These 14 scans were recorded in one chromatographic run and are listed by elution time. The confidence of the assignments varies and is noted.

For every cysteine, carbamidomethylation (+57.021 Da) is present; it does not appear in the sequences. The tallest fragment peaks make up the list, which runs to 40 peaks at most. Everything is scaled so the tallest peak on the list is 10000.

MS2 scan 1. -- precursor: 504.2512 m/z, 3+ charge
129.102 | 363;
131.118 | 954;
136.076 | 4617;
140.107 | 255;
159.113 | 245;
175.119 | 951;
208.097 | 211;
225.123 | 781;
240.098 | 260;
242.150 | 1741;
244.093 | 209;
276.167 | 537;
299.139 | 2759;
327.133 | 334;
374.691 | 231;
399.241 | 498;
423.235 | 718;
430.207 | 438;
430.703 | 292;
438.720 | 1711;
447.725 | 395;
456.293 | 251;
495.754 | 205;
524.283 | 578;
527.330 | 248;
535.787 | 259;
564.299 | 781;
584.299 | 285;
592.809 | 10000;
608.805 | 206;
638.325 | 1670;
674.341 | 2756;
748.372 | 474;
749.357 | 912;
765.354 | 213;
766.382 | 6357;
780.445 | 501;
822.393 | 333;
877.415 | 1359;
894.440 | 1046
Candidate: YYGGGSEGGRAPK(prop)R (very likely, 90%)
Modified residues: propionylation on K13
Elemental formula: C65H99N21O21
Matched intensity: 52%
From protein: Heterogeneous nuclear ribonucleoprotein L (HNRNPL, P14866)
Organism: Homo sapiens
Peak annotations: 175.119 [y1]; 456.293 [y3]; 527.330 [y4]; 399.241 [y7^2]; 535.787 [y10^2]; 564.299 [y11^2]; 592.809 [y12^2]; 674.341 [y13^2]; 327.133 [b2]; 780.445 [y7-17]; 584.299 [y12-17^2]; 299.139 [a2]; 244.093 [internal EGG]; 136.076 [Y immonium]

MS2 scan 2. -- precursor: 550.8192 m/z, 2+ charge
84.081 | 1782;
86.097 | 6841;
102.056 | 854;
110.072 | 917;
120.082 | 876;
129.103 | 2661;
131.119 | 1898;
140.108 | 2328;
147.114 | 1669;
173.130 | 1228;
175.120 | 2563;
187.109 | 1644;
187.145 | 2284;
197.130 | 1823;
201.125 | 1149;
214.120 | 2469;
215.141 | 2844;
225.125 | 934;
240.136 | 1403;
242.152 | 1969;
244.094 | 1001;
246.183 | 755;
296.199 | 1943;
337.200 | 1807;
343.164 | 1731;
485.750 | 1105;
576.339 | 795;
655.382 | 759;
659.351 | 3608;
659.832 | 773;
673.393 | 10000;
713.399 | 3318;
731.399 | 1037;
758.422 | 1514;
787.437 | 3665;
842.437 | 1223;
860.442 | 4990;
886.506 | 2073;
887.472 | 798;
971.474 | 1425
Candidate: LTVNPGTK(prop)SK (very likely, 90%)
Modified residues: propionylation on K8
Elemental formula: C48H85N13O16
Matched intensity: 54%
From protein: Poly [ADP-ribose] polymerase 1 (PARP1, P09874)
Organism: Homo sapiens
Peak annotations: 147.114 [y1]; 576.339 [y5]; 673.393 [y6]; 337.200 [y6^2]; 787.437 [y7]; 886.506 [y8]; 215.141 [b2]; 129.103 [y1-18]; 655.382 [y6-18]; 197.130 [b2-18]; 296.199 [b3-18]; 187.145 [a2]; 173.130 [internal TV-28]; 201.125 [internal TV]; 214.120 [internal VN]; 84.081 [K-17 immonium]; 86.097 [L/I immonium]

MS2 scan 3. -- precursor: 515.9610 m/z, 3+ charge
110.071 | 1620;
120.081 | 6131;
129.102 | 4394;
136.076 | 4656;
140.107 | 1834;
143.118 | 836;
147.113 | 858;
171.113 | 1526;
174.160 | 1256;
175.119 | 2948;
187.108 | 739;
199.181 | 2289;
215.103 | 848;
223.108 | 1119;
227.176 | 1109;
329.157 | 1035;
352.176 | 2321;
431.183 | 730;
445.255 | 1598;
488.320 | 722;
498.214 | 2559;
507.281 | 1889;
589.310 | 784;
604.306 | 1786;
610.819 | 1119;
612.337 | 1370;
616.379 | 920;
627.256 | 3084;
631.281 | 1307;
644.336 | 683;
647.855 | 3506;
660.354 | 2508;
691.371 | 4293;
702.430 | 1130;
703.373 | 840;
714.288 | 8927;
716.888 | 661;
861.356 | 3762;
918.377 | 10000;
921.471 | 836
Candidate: LLVGNKCDLTTK(prop)K (likely, 65%)
Peak annotations: 147.113 [y1]; 921.471 [y7]; 610.819 [y10^2]; 660.354 [y11^2]; 227.176 [b2]; 507.281 [b9^2]; 129.102 [y1-18]; 199.181 [a2]

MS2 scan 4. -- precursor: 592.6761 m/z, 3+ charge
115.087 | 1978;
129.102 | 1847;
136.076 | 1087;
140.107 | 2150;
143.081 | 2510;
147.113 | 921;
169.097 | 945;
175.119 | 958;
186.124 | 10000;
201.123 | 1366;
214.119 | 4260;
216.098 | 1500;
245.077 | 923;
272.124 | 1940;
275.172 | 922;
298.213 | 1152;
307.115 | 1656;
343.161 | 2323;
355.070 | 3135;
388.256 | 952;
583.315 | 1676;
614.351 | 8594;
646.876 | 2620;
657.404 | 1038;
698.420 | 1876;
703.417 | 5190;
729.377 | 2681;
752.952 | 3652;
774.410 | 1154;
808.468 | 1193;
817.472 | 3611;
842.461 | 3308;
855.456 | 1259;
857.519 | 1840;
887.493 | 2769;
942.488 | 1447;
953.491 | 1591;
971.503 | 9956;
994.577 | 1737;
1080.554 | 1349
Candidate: AAEVLNK(prop)HSLSGRPLK (very likely, 85%)
Modified residues: propionylation on K7
Elemental formula: C78H134N24O23
Matched intensity: 30%
From protein: Heterogeneous nuclear ribonucleoprotein M (HNRNPM, P52272)
Organism: Homo sapiens
Peak annotations: 147.113 [y1]; 657.404 [y6]; 857.519 [y8]; 994.577 [y9]; 646.876 [y11^2]; 703.417 [y12^2]; 752.952 [y13^2]; 817.472 [y14^2]; 143.081 [b2]; 272.124 [b3]; 129.102 [y1-18]; 808.468 [y14-18^2]; 115.087 [a2]

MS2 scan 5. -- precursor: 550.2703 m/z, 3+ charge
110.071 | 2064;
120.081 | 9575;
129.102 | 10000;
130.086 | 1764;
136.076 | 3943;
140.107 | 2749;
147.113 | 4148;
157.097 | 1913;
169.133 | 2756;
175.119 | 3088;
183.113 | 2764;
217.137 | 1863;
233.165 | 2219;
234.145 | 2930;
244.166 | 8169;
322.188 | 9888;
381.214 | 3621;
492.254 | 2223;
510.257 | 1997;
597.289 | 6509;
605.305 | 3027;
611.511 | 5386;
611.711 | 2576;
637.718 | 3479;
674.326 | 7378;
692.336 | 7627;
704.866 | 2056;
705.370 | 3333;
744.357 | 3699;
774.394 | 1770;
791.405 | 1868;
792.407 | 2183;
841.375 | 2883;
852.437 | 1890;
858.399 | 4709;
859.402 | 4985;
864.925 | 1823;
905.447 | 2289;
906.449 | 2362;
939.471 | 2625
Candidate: K(prop)HPDASVNFSEFSK (very likely, 85%)
Modified residues: propionylation on K1
Elemental formula: C74H109N19O24
Matched intensity: 61%
From protein: High mobility group protein B1 (HMGB1, P09429)
Organism: Homo sapiens
Peak annotations: 147.113 [y1]; 234.145 [y2]; 381.214 [y3]; 510.257 [y4]; 597.289 [y5]; 744.357 [y6]; 858.399 [y7]; 322.188 [b2]; 605.305 [b5]; 692.336 [b6]; 791.405 [b7]; 905.447 [b8]; 129.102 [y1-18]; 130.086 [y1-17]; 841.375 [y7-17]; 674.326 [b6-18]; 110.071 [H immonium]; 120.081 [F immonium]; 859.402 [y7 iso1]; 906.449 [b8 iso1]

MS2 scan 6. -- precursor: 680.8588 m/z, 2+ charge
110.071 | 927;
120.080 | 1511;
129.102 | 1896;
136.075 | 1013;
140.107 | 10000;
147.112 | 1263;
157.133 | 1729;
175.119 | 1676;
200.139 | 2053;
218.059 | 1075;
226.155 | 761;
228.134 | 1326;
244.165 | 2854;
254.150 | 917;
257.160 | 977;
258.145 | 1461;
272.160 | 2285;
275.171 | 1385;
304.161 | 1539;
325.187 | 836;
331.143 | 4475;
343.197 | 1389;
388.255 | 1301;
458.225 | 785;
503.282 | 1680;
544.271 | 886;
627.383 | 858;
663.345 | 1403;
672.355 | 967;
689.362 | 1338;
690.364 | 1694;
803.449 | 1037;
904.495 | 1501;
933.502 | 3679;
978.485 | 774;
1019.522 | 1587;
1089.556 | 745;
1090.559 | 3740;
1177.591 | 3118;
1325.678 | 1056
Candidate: K(prop)SADTLWDIQK (very likely, 85%)
Modified residues: propionylation on K1
Elemental formula: C61H97N15O20
Matched intensity: 33%
From protein: L-lactate dehydrogenase B chain (LDHB, P07195)
Organism: Homo sapiens
Peak annotations: 147.112 [y1]; 275.171 [y2]; 388.255 [y3]; 503.282 [y4]; 689.362 [y5]; 1089.556 [y9]; 272.160 [b2]; 343.197 [b3]; 458.225 [b4]; 672.355 [b6]; 129.102 [y1-18]; 257.160 [y2-18]; 258.145 [y2-17]; 254.150 [b2-18]; 325.187 [b3-18]; 157.133 [a1]; 244.165 [a2]

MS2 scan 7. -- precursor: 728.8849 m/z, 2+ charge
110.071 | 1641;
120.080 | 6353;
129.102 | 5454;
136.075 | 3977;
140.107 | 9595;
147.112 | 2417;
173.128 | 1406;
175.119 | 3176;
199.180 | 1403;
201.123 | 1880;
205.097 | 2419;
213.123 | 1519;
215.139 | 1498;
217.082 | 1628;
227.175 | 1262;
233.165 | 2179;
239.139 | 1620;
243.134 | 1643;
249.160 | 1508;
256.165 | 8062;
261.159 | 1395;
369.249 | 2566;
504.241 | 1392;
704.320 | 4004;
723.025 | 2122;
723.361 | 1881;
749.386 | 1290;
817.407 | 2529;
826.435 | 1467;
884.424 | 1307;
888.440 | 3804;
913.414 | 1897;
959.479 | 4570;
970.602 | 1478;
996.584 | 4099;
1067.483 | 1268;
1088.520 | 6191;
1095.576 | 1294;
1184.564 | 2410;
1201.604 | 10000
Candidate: AK(prop)LEAAIAEAEER (very likely, 90%)
Modified residues: propionylation on K2
Elemental formula: C62H105N17O23
Matched intensity: 43%
From protein: Keratin, type II cytoskeletal 7 (KRT7, P08729)
Organism: Homo sapiens
Peak annotations: 175.119 [y1]; 504.241 [y4]; 704.320 [y6]; 817.407 [y7]; 888.440 [y8]; 959.479 [y9]; 1088.520 [y10]; 1201.604 [y11]; 256.165 [b2]; 369.249 [b3]; 239.139 [b2-17]; 215.139 [internal LE-28]; 243.134 [internal LE]

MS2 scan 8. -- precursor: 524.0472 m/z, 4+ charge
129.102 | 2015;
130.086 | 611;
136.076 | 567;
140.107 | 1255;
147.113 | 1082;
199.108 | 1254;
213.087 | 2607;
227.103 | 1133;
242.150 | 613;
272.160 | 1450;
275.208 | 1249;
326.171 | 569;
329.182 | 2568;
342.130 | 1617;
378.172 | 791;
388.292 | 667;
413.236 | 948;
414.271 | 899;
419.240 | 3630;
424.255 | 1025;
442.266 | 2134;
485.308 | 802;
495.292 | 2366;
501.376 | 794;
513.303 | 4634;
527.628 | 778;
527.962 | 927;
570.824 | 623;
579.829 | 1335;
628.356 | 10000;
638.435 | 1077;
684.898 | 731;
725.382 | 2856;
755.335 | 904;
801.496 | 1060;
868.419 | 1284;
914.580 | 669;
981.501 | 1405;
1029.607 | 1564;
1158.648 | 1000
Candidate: SK(prop)GLAPDLPEDLYHLIKK (likely, 80%)
Peak annotations: 147.113 [y1]; 275.208 [y2]; 388.292 [y3]; 501.376 [y4]; 638.435 [y5]; 801.496 [y6]; 914.580 [y7]; 1029.607 [y8]; 1158.648 [y9]; 579.829 [y9^2]; 628.356 [y10^2]; 419.240 [y10^3]; 684.898 [y11^2]; 527.628 [y13^3]; 272.160 [b2]; 329.182 [b3]; 442.266 [b4]; 513.303 [b5]; 725.382 [b7]; 129.102 [y1-18]; 130.086 [y1-17]; 570.824 [y9-18^2]; 424.255 [b4-18]; 495.292 [b5-18]; 414.271 [a4]; 485.308 [a5]; 199.108 [internal PE-28]; 213.087 [internal PD]; 227.103 [internal PE]; 242.150 [internal K(prop)G]; 326.171 [internal PDL]; 342.130 [internal PED]; 755.335 [internal PEDLYH]; 136.076 [Y immonium]; 527.962 [y13^3 iso1]

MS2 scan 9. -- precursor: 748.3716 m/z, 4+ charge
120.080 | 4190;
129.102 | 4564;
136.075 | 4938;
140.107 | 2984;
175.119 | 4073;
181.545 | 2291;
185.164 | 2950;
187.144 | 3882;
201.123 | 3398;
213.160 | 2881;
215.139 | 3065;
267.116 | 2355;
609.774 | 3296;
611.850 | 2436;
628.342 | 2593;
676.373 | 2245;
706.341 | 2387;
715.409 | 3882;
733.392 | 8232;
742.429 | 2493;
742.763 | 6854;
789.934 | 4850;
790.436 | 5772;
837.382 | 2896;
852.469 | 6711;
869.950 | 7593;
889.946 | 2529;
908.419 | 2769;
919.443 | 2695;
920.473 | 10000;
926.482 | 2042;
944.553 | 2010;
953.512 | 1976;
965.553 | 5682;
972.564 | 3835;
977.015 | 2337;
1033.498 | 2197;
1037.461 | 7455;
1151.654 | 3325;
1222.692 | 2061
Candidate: FSKVEDMAELTCLNEASVLHNLK(prop)ER as its M+1 isotope (very likely, 90%)
Modified residues: propionylation on K23
Elemental formula: C128H209N35O43S2
Matched intensity: 66%
From protein: Myosin-9 (MYH9, P35579)
Organism: Homo sapiens
Peak annotations: 175.119 [y1]; 715.409 [y5]; 852.469 [y6]; 965.553 [y7]; 1151.654 [y9]; 1222.692 [y10]; 611.850 [y10^2]; 676.373 [y11^2]; 733.392 [y12^2]; 789.934 [y13^2]; 869.950 [y14^2]; 920.473 [y15^2]; 977.015 [y16^2]; 706.341 [b6]; 837.382 [b7]; 908.419 [b8]; 1037.461 [b9]; 185.164 [internal VL-28]; 187.144 [internal LT-28]; 213.160 [internal VL]; 215.139 [internal LT]; 120.080 [F immonium]; 790.436 [y13^2 iso1]

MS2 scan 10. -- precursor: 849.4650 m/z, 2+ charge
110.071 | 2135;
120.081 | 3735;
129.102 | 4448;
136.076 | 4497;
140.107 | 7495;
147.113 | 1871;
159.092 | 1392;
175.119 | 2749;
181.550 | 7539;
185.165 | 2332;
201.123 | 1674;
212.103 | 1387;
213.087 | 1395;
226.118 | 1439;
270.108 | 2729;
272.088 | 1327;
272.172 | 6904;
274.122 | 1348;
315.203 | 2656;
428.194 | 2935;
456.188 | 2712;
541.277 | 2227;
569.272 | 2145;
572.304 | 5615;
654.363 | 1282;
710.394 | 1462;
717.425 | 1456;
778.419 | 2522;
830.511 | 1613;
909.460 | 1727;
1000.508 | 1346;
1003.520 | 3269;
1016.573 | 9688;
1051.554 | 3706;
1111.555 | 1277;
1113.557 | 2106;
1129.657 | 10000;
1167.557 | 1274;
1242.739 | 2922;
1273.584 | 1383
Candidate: GPDWILGEIK(prop)TSGLR (likely, 80%)
Peak annotations: 175.119 [y1]; 717.425 [y6]; 830.511 [y7]; 1016.573 [y9]; 1129.657 [y10]; 1242.739 [y11]; 270.108 [b3]; 456.188 [b4]; 569.272 [b5]; 428.194 [a4]; 541.277 [a5]; 159.092 [W immonium]

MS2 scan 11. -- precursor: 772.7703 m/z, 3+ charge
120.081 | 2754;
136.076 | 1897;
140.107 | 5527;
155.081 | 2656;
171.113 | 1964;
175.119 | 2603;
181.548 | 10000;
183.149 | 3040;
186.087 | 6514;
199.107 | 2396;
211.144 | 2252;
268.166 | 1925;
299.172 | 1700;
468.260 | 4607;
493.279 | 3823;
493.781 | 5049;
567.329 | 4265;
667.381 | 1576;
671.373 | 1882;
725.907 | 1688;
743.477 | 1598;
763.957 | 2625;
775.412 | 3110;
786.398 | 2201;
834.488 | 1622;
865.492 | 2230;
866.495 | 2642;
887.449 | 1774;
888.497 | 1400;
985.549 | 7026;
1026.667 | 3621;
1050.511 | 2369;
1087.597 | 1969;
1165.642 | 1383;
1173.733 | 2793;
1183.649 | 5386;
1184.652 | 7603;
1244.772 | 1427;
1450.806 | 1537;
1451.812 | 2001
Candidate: ANIPWK(prop)VPGLPTPIENMILR as its M+1 isotope (toss-up, 40%)
Peak annotations: 175.119 [y1]; 775.412 [y6]; 888.497 [y7]; 985.549 [y8]; 493.279 [y8^2]; 1183.649 [y10]; 1450.806 [y13]; 725.907 [y13^2]; 186.087 [b2]; 299.172 [b3]; 865.492 [b7]; 1165.642 [y10-18]; 268.166 [internal PGL]; 468.260 [internal PWK(prop)]; 567.329 [internal PWK(prop)V]; 493.781 [y8^2 iso1]; 866.495 [b7 iso1]; 1184.652 [y10 iso1]; 1451.812 [y13 iso1]

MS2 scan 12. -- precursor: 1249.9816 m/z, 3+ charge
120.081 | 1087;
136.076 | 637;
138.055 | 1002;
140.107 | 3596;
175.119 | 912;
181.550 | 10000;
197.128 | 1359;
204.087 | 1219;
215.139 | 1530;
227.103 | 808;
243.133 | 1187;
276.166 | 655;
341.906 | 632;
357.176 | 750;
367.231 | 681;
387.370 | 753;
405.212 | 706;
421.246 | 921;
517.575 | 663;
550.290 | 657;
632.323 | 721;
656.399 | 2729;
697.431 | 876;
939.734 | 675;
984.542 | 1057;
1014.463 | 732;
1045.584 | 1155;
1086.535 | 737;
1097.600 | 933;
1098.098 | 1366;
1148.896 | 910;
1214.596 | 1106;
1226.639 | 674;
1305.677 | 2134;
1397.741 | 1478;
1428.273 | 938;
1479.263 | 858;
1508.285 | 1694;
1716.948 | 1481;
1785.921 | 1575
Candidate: ELLTEFGYK(prop)GEETPVIVGSALCALEGRDPELGLK as its M+1 isotope (toss-up, 40%)
Peak annotations: 656.399 [y6]; 984.542 [y9]; 1785.921 [y17]; 1097.600 [y21^2]; 1305.677 [y25^2]; 1397.741 [y26^2]; 1479.263 [y27^2]; 243.133 [b2]; 215.139 [a2]; 405.212 [internal GYK(prop)]; 120.081 [F immonium]; 136.076 [Y immonium]; 1098.098 [y21^2 iso1]

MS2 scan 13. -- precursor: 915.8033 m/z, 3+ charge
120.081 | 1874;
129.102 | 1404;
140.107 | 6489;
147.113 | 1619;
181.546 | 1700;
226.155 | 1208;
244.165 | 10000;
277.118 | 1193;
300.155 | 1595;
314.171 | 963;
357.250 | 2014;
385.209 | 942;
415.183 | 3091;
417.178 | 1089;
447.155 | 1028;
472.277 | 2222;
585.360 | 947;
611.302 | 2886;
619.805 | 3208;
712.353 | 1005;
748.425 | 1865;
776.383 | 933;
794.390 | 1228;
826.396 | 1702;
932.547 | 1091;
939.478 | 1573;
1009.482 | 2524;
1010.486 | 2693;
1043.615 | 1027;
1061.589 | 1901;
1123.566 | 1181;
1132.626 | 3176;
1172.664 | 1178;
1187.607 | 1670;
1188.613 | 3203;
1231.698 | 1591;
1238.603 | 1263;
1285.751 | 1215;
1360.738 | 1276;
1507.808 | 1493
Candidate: K(prop)DDPVTNLNNAFEVAEK(prop)YLDIPK (toss-up, 45%); or (prop)-KDDPVTNLNNAFEVAEK(prop)YLDIPK (toss-up, 45%)
From protein: Alpha-actinin-4 (ACTN4, O43707)
Organism: Homo sapiens
Peak annotations (first sequence): 147.113 [y1]; 244.165 [y2]; 357.250 [y3]; 472.277 [y4]; 585.360 [y5]; 748.425 [y6]; 932.547 [y7]; 1061.589 [y8]; 1132.626 [y9]; 1231.698 [y10]; 1360.738 [y11]; 1507.808 [y12]; 300.155 [b2]; 415.183 [b3]; 611.302 [b5]; 712.353 [b6]; 826.396 [b7]; 939.478 [b8]; 1238.603 [b11]; 619.805 [b11^2]; 129.102 [y1-18]; 226.155 [y2-18]; 277.118 [internal FE]; 314.171 [internal EK(prop)]; 385.209 [internal AEK(prop)]; 120.081 [F immonium]

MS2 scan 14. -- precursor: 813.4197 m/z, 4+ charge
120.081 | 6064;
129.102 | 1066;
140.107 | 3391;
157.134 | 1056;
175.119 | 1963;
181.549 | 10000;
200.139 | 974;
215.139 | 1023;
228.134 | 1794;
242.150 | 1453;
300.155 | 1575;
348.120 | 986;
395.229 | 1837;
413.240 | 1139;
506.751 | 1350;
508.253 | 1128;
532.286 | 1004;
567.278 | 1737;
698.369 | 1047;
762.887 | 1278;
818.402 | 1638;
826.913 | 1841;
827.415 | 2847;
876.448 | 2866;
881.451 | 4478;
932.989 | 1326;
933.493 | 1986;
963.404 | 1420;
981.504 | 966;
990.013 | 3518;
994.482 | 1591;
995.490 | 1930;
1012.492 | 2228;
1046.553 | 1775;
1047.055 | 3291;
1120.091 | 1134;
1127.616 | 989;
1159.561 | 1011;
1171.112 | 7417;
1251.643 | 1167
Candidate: EVK(prop)GDLENAFLNLVQCIQNKPLYFADR (likely, 65%)
Peak annotations: 175.119 [y1]; 508.253 [y4]; 881.451 [y7]; 1251.643 [y10]; 762.887 [y12^2]; 826.913 [y13^2]; 876.448 [y14^2]; 932.989 [y15^2]; 990.013 [y16^2]; 1046.553 [y17^2]; 1120.091 [y18^2]; 413.240 [b3]; 698.369 [b6]; 827.415 [b7]; 1012.492 [b9]; 506.751 [b9^2]; 1159.561 [b10]; 818.402 [y13-17^2]; 981.504 [y16-17^2]; 395.229 [b3-18]; 567.278 [b5-18]; 994.482 [b9-18]; 200.139 [internal LN-28]; 228.134 [internal LN]; 242.150 [internal K(prop)G]; 120.081 [F immonium]; 933.493 [y15^2 iso1]; 995.490 [b9-18 iso1]; 1047.055 [y17^2 iso1]

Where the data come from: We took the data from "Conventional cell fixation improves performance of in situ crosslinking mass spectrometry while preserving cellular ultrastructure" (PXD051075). Species in the dataset: Escherichia coli and Homo sapiens. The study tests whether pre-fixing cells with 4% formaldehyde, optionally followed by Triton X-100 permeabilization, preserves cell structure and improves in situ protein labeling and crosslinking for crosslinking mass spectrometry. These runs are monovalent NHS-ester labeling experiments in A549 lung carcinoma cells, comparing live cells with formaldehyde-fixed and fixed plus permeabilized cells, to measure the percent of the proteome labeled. Live, formaldehyde-fixed or fixed+permeabilized A549 cells labeled with 1 mM NHS ester for 30 min, Tris-quenched, formaldehyde reversed by boiling, SP3 cleanup, trypsin digest, C18 ZipTip; nanoLC C18 50 cm, Orbitrap Eclipse DDA stepped HCD. Experimental condition: strain: A549; material: cells; treatment: 4% formaldehyde fixation; dose: 1 mM labeling reagent; time: 30 min labeling; medium: Ham's F-12K with 10% FBS. The proteins were cleaved with trypsin. The spectra come from Orbitrap Eclipse, and fragmentation was by HCD.